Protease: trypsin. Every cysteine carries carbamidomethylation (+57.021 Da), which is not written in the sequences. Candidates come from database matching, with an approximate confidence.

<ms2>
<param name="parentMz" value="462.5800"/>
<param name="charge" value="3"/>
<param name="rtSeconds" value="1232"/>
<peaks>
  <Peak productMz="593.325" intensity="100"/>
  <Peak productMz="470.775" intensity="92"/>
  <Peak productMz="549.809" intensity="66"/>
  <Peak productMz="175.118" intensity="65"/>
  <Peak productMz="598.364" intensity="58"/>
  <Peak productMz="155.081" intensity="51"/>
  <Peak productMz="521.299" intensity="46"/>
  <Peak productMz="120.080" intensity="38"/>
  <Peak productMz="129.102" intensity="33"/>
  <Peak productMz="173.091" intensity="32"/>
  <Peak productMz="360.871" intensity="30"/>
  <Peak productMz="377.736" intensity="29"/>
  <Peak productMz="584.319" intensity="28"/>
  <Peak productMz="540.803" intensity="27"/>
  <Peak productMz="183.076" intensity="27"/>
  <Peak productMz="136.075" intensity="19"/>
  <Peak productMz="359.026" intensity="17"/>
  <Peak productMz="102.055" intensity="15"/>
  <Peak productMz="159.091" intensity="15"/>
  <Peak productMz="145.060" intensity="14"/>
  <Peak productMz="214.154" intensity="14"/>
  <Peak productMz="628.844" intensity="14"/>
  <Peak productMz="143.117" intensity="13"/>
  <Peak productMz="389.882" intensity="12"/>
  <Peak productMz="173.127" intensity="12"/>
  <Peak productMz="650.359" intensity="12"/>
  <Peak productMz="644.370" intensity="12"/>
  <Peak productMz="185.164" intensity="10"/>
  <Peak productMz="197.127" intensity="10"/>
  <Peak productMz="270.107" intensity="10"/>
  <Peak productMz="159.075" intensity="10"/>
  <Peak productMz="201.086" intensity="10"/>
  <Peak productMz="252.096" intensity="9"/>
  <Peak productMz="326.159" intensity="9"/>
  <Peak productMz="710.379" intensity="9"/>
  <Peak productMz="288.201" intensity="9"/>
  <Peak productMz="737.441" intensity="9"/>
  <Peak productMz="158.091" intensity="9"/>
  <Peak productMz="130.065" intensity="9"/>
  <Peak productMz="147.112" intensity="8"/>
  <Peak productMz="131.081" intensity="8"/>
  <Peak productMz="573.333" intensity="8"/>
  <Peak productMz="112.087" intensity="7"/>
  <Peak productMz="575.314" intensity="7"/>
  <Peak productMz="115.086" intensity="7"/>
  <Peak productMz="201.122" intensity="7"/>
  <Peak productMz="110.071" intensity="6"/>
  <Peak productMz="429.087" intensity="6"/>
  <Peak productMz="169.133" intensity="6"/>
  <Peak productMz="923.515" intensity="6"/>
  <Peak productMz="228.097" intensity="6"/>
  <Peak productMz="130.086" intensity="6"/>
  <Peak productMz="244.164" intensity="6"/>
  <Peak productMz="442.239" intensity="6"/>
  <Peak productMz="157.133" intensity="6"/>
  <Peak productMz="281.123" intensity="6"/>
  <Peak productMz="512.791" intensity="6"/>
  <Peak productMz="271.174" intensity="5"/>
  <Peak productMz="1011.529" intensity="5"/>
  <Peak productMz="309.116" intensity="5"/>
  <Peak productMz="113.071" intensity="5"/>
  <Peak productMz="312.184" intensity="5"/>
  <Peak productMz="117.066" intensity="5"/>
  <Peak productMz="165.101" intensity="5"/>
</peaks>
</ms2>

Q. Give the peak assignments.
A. 175.118: y1, 288.201: y2, 598.364: y5, 377.736: y6^2, 470.775: y7^2, 521.299: y8^2, 549.809: y9^2, 593.325: y10^2, 628.844: y11^2, 201.086: b2, 158.091: y1-NH3, 271.174: y2-NH3, 737.441: y6-NH3, 923.515: y7-NH3, 540.803: y9-H2O^2, 584.319: y10-H2O^2, 183.076: b2-H2O, 270.107: b3-H2O, 102.055: a1, 173.091: a2, 117.066: internal SG-CO, 131.081: internal AS-CO, 145.060: internal SG, 159.075: internal AS, 112.087: Imm-R-NH3, 159.091: Imm-W

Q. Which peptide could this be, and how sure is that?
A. EASGTWRPNVIR, probability 0.99

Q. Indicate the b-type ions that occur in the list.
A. b2.

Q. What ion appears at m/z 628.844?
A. The peak at m/z 628.844 belongs to y11^2, i.e. the last 11 residues (ASGTWRPNVIR), charge 2+.

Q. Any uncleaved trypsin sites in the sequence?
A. No missed cleavages.

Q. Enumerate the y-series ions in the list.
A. y1, y2, y5, y6, y7, y8, y9, y10 and y11.